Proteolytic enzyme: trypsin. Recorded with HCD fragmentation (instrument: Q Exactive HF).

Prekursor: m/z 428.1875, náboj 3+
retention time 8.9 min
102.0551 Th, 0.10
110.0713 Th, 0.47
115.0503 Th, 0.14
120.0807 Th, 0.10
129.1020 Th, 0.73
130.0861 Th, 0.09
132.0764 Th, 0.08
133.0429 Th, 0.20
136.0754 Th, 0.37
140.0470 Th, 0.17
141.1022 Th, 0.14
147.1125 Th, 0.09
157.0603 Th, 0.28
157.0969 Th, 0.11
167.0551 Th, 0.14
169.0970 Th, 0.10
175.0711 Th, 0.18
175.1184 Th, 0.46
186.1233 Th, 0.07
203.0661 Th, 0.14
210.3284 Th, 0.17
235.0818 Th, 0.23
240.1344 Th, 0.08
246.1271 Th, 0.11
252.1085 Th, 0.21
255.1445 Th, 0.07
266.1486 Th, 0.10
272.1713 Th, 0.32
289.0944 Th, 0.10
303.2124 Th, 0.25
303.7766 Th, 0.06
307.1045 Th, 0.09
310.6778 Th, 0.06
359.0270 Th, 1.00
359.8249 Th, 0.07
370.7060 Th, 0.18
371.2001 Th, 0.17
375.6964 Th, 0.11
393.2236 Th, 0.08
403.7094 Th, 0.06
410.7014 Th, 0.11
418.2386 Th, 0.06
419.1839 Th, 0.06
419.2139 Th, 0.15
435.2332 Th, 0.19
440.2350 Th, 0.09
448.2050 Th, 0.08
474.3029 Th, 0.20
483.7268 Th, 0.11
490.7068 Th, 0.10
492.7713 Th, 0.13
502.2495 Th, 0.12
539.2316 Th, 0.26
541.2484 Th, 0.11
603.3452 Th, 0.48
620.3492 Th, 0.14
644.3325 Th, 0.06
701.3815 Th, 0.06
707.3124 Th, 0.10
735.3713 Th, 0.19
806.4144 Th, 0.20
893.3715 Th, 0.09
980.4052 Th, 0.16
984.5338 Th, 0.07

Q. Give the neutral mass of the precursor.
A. The value is 1281.541 Da, the product of (m/z − 1.00728) and 3.

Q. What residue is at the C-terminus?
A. Arginine, written R.

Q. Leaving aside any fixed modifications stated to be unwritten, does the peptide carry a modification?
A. Yes, report carbamidomethylation on C4 and carbamidomethylation on K7.

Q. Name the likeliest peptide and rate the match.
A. SDNC[Carbamidomethyl]ADK[Carbamidomethyl]YPR
Certainty: highly likely, 90%

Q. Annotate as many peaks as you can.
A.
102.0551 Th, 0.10 n/a
110.0713 Th, 0.47 n/a
115.0503 Th, 0.14 n/a
120.0807 Th, 0.10 n/a
129.1020 Th, 0.73 n/a
130.0861 Th, 0.09 n/a
132.0764 Th, 0.08 n/a
133.0429 Th, 0.20 immonium C(cam)
136.0754 Th, 0.37 immonium Y
140.0470 Th, 0.17 n/a
141.1022 Th, 0.14 n/a
147.1125 Th, 0.09 n/a
157.0603 Th, 0.28 n/a
157.0969 Th, 0.11 n/a
167.0551 Th, 0.14 n/a
169.0970 Th, 0.10 n/a
175.0711 Th, 0.18 a2+
175.1184 Th, 0.46 y1+
186.1233 Th, 0.07 n/a
203.0661 Th, 0.14 b2+
210.3284 Th, 0.17 n/a
235.0818 Th, 0.23 n/a
240.1344 Th, 0.08 n/a
246.1271 Th, 0.11 n/a
252.1085 Th, 0.21 n/a
255.1445 Th, 0.07 y2-NH3+
266.1486 Th, 0.10 n/a
272.1713 Th, 0.32 y2+
289.0944 Th, 0.10 n/a
303.2124 Th, 0.25 n/a
303.7766 Th, 0.06 n/a
307.1045 Th, 0.09 n/a
310.6778 Th, 0.06 y4++
359.0270 Th, 1.00 n/a
359.8249 Th, 0.07 n/a
370.7060 Th, 0.18 n/a
371.2001 Th, 0.17 n/a
375.6964 Th, 0.11 n/a
393.2236 Th, 0.08 n/a
403.7094 Th, 0.06 y6++
410.7014 Th, 0.11 n/a
418.2386 Th, 0.06 n/a
419.1839 Th, 0.06 n/a
419.2139 Th, 0.15 n/a
435.2332 Th, 0.19 y3+
440.2350 Th, 0.09 n/a
448.2050 Th, 0.08 n/a
474.3029 Th, 0.20 n/a
483.7268 Th, 0.11 y7++
490.7068 Th, 0.10 n/a
492.7713 Th, 0.13 n/a
502.2495 Th, 0.12 n/a
539.2316 Th, 0.26 n/a
541.2484 Th, 0.11 n/a
603.3452 Th, 0.48 n/a
620.3492 Th, 0.14 y4+
644.3325 Th, 0.06 n/a
701.3815 Th, 0.06 n/a
707.3124 Th, 0.10 n/a
735.3713 Th, 0.19 y5+
806.4144 Th, 0.20 y6+
893.3715 Th, 0.09 n/a
980.4052 Th, 0.16 n/a
984.5338 Th, 0.07 n/a

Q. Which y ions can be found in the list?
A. y1, y2, y3, y4, y5, y6 and y7.

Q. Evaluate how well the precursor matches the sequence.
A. A theoretical m/z of 428.1875 puts the error at -0.1 ppm.

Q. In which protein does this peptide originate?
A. Uncharacterized protein LOC116306328 (LOC116306328, A0A6P8IYH9, Actinia tenebrosa), residues 25 to 34.

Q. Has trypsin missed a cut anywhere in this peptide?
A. The peptide contains none.